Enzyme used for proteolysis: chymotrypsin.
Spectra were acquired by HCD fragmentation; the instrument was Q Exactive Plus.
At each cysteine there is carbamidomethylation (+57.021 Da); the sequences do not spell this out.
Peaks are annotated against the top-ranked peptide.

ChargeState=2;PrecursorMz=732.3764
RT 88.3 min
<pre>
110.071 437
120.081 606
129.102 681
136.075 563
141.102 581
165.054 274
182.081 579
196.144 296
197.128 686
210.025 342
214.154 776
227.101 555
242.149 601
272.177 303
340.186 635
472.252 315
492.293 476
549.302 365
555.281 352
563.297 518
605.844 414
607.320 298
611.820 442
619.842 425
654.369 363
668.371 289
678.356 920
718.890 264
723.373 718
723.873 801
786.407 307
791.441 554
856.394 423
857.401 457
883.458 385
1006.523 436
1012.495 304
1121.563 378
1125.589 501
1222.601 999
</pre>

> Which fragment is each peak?
1222.601 y11; 678.356 y6; 723.873 p-H2O^2 iso1; 214.154 a2; 723.373 p-H2O^2; 120.081 imm(F); 242.149 b2; 791.441 y7; 492.293 y4; 1006.523 y9; 1121.563 y10; 786.407 b7; 607.320 y5

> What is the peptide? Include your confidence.
QLTDSQIADVARF
Confidence: 99%
Runners-up: n/a

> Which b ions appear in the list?
b2 and b7.

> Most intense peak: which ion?
m/z 1222.601 is labelled y11, which refers to the last 11 residues (TDSQIADVARF), charge 1+.

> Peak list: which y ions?
y4, y5, y6, y7, y9, y10 and y11.

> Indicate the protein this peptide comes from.
U5 small nuclear ribonucleoprotein 200 kDa helicase (SNRNP200, O75643), residues 1998 to 2010.